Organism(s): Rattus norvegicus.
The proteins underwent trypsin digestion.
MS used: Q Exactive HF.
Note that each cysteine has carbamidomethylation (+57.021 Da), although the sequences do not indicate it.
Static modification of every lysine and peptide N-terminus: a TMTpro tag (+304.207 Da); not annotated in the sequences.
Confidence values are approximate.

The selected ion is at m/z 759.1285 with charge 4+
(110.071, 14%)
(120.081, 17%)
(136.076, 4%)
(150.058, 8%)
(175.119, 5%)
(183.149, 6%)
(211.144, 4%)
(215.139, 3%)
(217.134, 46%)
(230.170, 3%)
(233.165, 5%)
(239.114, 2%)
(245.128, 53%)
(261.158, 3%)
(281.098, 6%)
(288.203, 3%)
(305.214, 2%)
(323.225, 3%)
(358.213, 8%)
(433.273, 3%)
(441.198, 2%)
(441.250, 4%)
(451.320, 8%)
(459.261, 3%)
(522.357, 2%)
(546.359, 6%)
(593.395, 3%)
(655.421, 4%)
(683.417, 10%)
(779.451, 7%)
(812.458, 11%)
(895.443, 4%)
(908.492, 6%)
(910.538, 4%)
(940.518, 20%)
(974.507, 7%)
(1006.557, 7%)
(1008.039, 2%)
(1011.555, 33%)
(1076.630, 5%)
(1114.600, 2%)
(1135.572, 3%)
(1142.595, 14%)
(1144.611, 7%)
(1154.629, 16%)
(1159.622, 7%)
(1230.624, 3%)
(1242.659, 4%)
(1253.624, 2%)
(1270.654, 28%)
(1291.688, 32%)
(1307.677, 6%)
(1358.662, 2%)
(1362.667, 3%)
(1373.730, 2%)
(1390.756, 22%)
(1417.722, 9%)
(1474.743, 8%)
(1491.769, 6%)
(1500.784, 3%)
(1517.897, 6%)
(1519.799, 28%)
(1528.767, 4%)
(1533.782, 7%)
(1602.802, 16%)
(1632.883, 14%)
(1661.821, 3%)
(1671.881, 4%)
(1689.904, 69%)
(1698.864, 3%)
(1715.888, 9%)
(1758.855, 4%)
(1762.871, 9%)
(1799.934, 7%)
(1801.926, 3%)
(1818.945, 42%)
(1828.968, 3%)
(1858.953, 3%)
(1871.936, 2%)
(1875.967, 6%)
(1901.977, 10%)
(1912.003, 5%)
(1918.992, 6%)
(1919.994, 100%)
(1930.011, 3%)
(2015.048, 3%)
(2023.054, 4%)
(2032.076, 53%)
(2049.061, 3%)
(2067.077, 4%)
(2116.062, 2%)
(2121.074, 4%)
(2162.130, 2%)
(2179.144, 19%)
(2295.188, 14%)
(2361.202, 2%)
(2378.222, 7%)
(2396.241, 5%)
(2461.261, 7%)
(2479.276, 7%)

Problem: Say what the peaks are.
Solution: y1 +M 150.058; y2 +M 281.098; b1 +Q 433.273; b2 +L 546.359; b3 +H 683.417; b4 +E 812.458; b5 +Q 940.518; b6 +A 1011.555; b7 +M 1142.595; b8 +Q 1270.654; b9 +F 1417.722; b10 +G 1474.743; b11 +Q 1602.802; b12 +L 1715.888; b13 +L 1828.968; b14 +T 1930.011; b15 +H 2067.077; b17 +LD 2295.188; b18 +T 2396.241; b8-NH3 1253.624; b12-NH3 1698.864; b14-H2O 1912.003; b15-H2O 2049.061; b18-H2O 2378.222; b19-H2O 2479.276; a3 655.421; a7 1114.600; a8 1242.659; imm. H 110.071; imm. F 120.081; cleaved tag 305.214

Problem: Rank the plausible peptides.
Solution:
1. QLHEQAMQFGQLLTHLDTTQQMM: secure, 99%

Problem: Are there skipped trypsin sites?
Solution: Zero.

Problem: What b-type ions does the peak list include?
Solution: b1, b2, b3, b4, b5, b6, b7, b8, b9, b10, b11, b12, b13, b14, b15, b17 and b18.